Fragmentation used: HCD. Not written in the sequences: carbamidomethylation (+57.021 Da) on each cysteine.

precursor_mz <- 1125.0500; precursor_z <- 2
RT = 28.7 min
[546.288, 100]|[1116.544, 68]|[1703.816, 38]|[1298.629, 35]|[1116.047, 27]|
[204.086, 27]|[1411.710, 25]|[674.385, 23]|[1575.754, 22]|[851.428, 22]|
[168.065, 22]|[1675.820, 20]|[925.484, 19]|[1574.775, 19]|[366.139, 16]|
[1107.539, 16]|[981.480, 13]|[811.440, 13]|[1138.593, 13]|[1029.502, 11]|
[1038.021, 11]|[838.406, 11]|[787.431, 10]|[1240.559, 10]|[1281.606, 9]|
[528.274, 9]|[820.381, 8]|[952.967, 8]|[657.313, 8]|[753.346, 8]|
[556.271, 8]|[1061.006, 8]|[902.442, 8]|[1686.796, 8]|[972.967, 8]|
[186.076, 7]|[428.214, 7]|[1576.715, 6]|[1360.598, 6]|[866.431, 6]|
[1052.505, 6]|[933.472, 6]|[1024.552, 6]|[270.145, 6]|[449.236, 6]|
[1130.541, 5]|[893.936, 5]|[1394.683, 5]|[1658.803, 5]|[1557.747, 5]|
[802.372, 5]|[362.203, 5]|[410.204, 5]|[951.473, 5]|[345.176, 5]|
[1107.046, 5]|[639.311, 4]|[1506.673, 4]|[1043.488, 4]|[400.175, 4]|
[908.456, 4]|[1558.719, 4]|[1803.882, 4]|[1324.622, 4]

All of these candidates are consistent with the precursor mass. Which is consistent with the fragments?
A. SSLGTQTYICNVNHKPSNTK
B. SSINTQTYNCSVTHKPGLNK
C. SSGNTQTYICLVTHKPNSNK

Answer: A (SSLGTQTYICNVNHKPSNTK). Count the b and y ions that match: 21 for A, 2 for B and 5 for C.

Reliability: near certain
Peak assignments: b3-18 at 270.15; b4 at 345.18; y3 at 362.20; b5-18 at 428.21; y4 at 449.24; y5-18 at 528.27; y5 at 546.29; b6-18 at 556.27; b7-18 at 657.31; y6 at 674.39; y7 at 811.44; b8-18 at 820.38; y15-17^2 at 893.94; y15^2 at 902.44; y8-17 at 908.46; y8 at 925.48; b9-18 at 933.47; b9 at 951.47; y16^2 at 952.97; y17-17^2 at 972.97; y17^2 at 981.48; y9 at 1024.55; y18-17^2 at 1029.50; y18^2 at 1038.02; b19-17^2 at 1043.49; prec-18^2 at 1116.05; prec-17^2 at 1116.54; y10 at 1138.59; y11-17 at 1281.61; y11 at 1298.63; b12 at 1324.62; y12-17 at 1394.68; y12 at 1411.71; y13-17 at 1557.75; y13 at 1574.78; y14-17 at 1658.80; y14 at 1675.82; b15-17 at 1686.80; b15 at 1703.82; y15 at 1803.88